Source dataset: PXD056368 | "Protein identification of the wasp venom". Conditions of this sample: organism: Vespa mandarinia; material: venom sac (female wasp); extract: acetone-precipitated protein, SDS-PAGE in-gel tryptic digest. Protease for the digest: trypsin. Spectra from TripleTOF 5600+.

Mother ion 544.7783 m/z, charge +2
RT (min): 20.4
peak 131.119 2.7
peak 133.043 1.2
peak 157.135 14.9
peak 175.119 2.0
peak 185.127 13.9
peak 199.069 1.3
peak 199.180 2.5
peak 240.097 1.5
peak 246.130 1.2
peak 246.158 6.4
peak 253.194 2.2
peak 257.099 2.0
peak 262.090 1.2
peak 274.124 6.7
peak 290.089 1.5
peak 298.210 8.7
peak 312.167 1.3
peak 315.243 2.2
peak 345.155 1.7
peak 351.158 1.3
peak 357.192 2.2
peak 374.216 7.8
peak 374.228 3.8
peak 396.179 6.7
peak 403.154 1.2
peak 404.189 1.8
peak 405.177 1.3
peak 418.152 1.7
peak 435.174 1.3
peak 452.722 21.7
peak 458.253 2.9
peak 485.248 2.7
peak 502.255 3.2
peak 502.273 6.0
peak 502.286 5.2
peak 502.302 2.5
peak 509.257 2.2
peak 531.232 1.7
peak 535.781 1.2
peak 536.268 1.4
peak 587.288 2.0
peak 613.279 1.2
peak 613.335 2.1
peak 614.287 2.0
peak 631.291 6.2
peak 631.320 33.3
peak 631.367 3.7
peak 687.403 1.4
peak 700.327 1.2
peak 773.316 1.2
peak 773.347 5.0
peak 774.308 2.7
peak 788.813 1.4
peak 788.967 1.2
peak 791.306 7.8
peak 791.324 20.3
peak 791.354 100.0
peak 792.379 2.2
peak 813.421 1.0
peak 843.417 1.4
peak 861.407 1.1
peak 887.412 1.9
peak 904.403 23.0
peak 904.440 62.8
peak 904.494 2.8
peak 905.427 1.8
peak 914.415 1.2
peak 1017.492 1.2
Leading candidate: ALLC(cam)EQQAR - 99%
Mods: carbamidomethylation on C4
Molecular formula: C44H77N15O15S
Error: -2.2 ppm
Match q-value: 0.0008
Residues the ladder does not order: none
Identified fragments:
133.043,immonium C(cam)
157.135,a2
175.119,y1
185.127,b2
246.130,int. LC(cam)-CO
246.158,y2
274.124,int. LC(cam)
298.210,b3
357.192,y3-NH3
374.216,y3
396.179,y6^2
452.722,y7^2
485.248,y4-NH3
502.273,y4
509.257,y8^2
535.781,precursor-H2O^2
536.268,precursor-NH3^2
587.288,b5
614.287,y5-NH3
631.320,y5
773.347,y6-H2O
774.308,y6-NH3
791.354,y6
843.417,b7
887.412,y7-NH3
904.440,y7